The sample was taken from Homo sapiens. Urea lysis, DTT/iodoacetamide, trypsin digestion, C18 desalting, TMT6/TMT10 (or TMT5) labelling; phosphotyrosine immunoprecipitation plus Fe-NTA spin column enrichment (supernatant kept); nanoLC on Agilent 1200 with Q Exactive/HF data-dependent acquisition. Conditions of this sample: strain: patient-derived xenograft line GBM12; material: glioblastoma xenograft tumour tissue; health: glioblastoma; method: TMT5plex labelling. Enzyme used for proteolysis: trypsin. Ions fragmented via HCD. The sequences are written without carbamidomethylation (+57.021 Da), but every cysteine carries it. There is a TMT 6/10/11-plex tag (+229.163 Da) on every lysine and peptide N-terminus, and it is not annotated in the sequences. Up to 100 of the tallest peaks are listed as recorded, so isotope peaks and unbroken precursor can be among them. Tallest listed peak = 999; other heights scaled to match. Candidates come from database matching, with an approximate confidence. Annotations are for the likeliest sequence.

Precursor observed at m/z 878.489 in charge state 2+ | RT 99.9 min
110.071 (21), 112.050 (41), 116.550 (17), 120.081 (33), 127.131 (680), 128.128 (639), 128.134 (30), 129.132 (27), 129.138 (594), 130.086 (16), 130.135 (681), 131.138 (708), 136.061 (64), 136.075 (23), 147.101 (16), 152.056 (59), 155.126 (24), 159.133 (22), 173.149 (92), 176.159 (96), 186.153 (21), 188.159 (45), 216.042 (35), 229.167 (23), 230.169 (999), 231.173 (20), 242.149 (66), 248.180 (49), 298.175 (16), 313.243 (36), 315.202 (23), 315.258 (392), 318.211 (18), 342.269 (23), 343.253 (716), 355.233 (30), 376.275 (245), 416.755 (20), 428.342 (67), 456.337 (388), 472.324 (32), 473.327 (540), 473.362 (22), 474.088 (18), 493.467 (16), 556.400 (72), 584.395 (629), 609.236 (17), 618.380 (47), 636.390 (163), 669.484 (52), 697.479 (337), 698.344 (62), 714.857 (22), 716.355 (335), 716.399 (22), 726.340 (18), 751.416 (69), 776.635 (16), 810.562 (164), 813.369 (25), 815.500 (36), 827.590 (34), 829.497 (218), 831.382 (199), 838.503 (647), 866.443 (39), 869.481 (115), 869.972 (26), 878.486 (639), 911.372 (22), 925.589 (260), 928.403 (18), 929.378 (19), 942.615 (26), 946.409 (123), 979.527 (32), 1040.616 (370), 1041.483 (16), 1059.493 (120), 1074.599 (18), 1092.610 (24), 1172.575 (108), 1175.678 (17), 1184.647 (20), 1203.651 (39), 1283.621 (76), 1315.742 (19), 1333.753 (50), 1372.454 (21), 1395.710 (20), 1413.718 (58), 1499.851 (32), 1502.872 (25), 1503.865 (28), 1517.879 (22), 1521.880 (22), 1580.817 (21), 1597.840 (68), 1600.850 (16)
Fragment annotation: 376.275 = y1; 473.327 = y2; 716.355 = y3; 831.382 = y4; 946.409 = y5; 1059.493 = y6; 1172.575 = y7; 1413.718 = y9; 343.253 = b1; 456.337 = b2; 584.395 = b3; 697.479 = b4; 810.562 = b5; 925.589 = b6; 1040.616 = b7; 698.344 = y3-18; 813.369 = y4-18; 928.403 = y5-18; 929.378 = y5-17; 1041.483 = y6-18; 1395.710 = y9-18; 315.258 = a1; 428.342 = a2; 556.400 = a3; 669.484 = a4; 829.497 = precursor-98^2+; 869.481 = precursor-18^2+; 869.972 = precursor-17^2+; 878.486 = precursor^2+; 242.149 = internal IQ; 355.233 = internal IQL; 474.088 = internal DDY(+79.97); 136.075 = immonium Y; 216.042 = immonium Y(ph); 230.169 = intact tag; 127.131 = tag reporter; 128.128 = tag reporter; 128.134 = tag reporter; 129.132 = tag reporter; 129.138 = tag reporter; 130.135 = tag reporter; 131.138 = tag reporter; 231.173 = intact tag isotope
Proposed peptides:
1) IIQLLDDY(+79.97)PK [very strong]
Monoisotopic mass: 1754.9625 Da
Share of listed intensity explained: 81%
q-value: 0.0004
Measured neutral mass: 1754.963 Da